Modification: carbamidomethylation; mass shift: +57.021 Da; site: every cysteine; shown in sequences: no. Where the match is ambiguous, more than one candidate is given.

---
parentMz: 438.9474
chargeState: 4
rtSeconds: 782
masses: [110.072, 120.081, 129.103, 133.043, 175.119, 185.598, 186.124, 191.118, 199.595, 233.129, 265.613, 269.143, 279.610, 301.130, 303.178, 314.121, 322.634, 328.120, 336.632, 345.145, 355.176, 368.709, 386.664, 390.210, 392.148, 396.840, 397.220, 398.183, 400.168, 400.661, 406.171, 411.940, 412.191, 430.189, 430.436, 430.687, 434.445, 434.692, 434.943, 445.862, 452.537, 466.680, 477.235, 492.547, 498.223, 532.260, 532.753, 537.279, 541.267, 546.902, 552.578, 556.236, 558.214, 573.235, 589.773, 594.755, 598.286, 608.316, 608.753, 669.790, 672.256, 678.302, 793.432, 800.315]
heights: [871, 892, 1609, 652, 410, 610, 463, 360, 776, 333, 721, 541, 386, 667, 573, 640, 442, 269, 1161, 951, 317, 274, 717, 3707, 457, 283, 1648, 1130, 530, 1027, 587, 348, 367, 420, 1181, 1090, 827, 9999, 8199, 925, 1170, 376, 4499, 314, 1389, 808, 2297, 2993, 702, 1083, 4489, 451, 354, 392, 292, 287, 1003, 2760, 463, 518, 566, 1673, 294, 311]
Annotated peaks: 175.119 y1 +R, 303.178 y2 +Q, 390.210 y3 +S, 537.279 y4 +F, 269.143 y4^2+, 608.316 y5 +A, 368.709 y6^2+ +K, 793.432 y7 +G, 397.220 y7^2+, 477.235 y8^2+ +C, 541.267 y9^2+ +Q, 598.286 y10^2+ +N, 678.302 y11^2+ +C, 452.537 y11^3+, 498.223 y12^3+ +H, 552.578 y13^3+ +Y, 398.183 b3 +PYH, 199.595 b3^2+, 558.214 b4 +C, 279.610 b4^2+, 672.256 b5 +N, 336.632 b5^2+, 800.315 b6 +Q, 400.661 b6^2+, 573.235 b9^2+ +CGK, 608.753 b10^2+ +A, 406.171 b10^3+, 532.260 y9-H2O^2+, 532.753 y9-NH3^2+, 589.773 y10-NH3^2+, 669.790 y11-NH3^2+, 328.120 b5-NH3^2+, 392.148 b6-NH3^2+, 233.129 a2, 434.445 precursor-H2O^4+, 434.692 precursor-NH3^4+, 186.124 internal-GK, 301.130 internal-YH, 110.072 immonium H, 120.081 immonium F, 133.043 immonium C(cam), 434.943 precursor-NH3^4+ 13C
Peptide call: PYHCNQCGKAFSQR, 99%
Theoretical neutral mass: 1751.7620 Da | Precursor error: -0.9 ppm | Order taken from the database: none

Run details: Fragmentation was carried out by HCD. No biological sample was used; the peptides were synthesised.